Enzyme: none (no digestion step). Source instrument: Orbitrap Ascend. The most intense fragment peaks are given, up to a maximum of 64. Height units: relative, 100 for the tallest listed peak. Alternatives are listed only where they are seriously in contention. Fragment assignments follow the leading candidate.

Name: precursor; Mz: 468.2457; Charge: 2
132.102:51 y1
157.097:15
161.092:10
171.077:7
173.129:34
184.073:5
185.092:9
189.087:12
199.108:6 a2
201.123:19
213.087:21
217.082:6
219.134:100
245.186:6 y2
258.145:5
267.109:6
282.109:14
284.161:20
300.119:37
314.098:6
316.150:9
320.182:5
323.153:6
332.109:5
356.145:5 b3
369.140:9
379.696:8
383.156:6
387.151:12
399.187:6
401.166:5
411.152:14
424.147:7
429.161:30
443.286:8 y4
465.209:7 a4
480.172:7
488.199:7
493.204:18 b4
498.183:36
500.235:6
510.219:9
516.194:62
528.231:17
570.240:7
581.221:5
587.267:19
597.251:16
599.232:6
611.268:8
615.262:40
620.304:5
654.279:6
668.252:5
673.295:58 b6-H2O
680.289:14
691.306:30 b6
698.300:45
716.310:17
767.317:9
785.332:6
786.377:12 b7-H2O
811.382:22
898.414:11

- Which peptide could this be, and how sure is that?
  PEEHPTLL (almost certain, 99%)

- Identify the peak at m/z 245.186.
  The peak at m/z 245.186 comes from y2, that is, the last 2 residues (LL), charge 1+.

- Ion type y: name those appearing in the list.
  y1, y2 and y4.

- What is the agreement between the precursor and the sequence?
  We calculate m/z 468.2453, so the error is +0.9 ppm.

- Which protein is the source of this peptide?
  Actin, alpha skeletal muscle (ACTA1, P68133), residues 100 to 107 (not unique: other genes encoding it, 3).